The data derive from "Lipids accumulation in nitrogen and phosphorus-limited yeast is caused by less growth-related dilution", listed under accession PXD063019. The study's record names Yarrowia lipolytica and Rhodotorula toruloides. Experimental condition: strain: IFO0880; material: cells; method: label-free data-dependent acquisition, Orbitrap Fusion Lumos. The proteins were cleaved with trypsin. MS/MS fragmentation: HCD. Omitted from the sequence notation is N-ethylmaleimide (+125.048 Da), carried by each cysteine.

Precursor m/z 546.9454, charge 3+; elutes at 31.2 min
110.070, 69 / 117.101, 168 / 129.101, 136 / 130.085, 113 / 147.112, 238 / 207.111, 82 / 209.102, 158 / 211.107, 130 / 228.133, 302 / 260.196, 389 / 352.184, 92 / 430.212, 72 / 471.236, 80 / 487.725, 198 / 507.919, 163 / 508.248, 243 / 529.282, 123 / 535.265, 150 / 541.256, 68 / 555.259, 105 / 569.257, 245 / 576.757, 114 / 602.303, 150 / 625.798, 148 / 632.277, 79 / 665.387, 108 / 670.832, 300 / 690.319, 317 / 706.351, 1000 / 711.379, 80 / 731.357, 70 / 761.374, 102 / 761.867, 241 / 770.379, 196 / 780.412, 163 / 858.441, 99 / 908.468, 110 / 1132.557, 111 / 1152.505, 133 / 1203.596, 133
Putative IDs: {"VQAHASHQDYLEIK": 0.99}
Modifications: none
Precursor mass error: -1.1 ppm
Observed mass: 1637.814 Da
Order taken from the database: S6-H7
Ion assignments:
110.070, 69 imm H / 117.101, 168 ? / 129.101, 136 y1-H2O / 130.085, 113 y1-NH3 / 147.112, 238 y1 / 207.111, 82 ? / 209.102, 158 int. AH / 211.107, 130 b2-NH3 / 228.133, 302 b2 / 260.196, 389 y2 / 352.184, 92 ? / 430.212, 72 b8 2+ / 471.236, 80 y12 3+ / 487.725, 198 b9 2+ / 507.919, 163 ? / 508.248, 243 ? / 529.282, 123 ? / 535.265, 150 ? / 541.256, 68 ? / 555.259, 105 ? / 569.257, 245 b10 2+ / 576.757, 114 ? / 602.303, 150 y10 2+ / 625.798, 148 b11 2+ / 632.277, 79 ? / 665.387, 108 y5 / 670.832, 300 y11 2+ / 690.319, 317 b12 2+ / 706.351, 1000 y12 2+ / 711.379, 80 ? / 731.357, 70 b7 / 761.374, 102 y13-H2O 2+ / 761.867, 241 y13-NH3 2+ / 770.379, 196 y13 2+ / 780.412, 163 y6 / 858.441, 99 ? / 908.468, 110 y7 / 1132.557, 111 y9 / 1152.505, 133 ? / 1203.596, 133 y10